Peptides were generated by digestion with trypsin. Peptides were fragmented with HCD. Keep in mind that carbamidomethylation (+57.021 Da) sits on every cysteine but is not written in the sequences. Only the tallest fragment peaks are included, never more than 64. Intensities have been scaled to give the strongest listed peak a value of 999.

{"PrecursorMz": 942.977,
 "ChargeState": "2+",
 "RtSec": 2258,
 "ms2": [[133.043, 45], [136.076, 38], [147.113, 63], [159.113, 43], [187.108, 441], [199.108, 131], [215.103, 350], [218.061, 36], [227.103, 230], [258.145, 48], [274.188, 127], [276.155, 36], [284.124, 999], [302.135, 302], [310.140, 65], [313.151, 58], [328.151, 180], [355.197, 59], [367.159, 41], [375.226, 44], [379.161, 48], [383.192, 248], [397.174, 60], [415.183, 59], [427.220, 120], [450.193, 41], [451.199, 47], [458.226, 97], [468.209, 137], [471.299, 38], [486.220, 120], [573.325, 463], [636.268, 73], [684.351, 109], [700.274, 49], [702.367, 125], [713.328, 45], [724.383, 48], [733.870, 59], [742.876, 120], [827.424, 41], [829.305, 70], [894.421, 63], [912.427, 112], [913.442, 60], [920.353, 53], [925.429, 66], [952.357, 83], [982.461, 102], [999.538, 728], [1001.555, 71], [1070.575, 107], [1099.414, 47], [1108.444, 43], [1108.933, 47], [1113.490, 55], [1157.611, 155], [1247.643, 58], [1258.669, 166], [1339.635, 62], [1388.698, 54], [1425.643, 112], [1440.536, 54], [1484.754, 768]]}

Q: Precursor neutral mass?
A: It is 1883.939 Da, since (m/z − 1.00728) × 2 gives that value.

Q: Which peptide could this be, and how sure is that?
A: DVSVPETSAPTVEPTVEK
P(correct): 99%

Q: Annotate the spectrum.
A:
  284.124 b3-H2O
  1484.754 y14
  999.538 y9
  573.325 y5
  187.108 a2
  215.103 b2
  302.135 b3
  383.192 b4-H2O
  227.103 int. PE
  328.151 int. PET
  1157.611 y11
  199.108 int. PT
  702.367 y6
  742.876 y14^2
  486.220 int. PETSA
  427.220 int. VPET
  684.351 y6-H2O
  1070.575 y10
  310.140 int. PET-H2O
  147.113 y1
  733.870 y14-H2O^2
  415.183 int. PETS
  258.145 y2-H2O
  375.226 y3
  827.424 y16-NH3^2
  276.155 y2

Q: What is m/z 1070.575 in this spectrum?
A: m/z 1070.575 = y10; the last 10 residues (APTVEPTVEK), charge 1+.

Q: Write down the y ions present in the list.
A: y1, y2, y3, y5, y6, y9, y10, y11 and y14.